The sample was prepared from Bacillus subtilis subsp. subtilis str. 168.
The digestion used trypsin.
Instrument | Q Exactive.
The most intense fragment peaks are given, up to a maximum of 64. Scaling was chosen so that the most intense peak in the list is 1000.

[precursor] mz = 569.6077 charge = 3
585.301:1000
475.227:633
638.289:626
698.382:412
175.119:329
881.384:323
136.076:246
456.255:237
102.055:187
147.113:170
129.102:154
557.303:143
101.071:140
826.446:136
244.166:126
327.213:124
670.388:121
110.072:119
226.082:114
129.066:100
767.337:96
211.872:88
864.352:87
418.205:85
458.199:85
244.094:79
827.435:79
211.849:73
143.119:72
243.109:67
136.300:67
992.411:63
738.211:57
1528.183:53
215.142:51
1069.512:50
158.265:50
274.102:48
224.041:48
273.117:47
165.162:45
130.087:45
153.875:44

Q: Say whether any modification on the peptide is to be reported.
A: No, there is none to report.

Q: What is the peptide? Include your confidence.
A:
- RAVEELQNEYGQDR	99%

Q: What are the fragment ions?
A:
m/z 175.119: y1
m/z 418.205: y3
m/z 475.227: y4
m/z 638.289: y5
m/z 767.337: y6
m/z 881.384: y7
m/z 327.213: b3
m/z 456.255: b4
m/z 585.301: b5
m/z 698.382: b6
m/z 826.446: b7
m/z 1069.512: b9
m/z 273.117: y2-NH3
m/z 458.199: y4-NH3
m/z 864.352: y7-NH3
m/z 992.411: y8-NH3
m/z 557.303: a5
m/z 670.388: a6
m/z 226.082: NE-H2O internal
m/z 243.109: QN internal
m/z 244.094: NE internal
m/z 101.071: Q immonium
m/z 102.055: E immonium
m/z 136.076: Y immonium

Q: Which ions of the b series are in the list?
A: b3, b4, b5, b6, b7 and b9.

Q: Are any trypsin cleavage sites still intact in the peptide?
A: Yes; the enzyme missed 1, after R1.

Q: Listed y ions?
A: y1, y3, y4, y5, y6 and y7.

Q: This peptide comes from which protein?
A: Peptidase T (pepT, P55179), residues 299 to 312.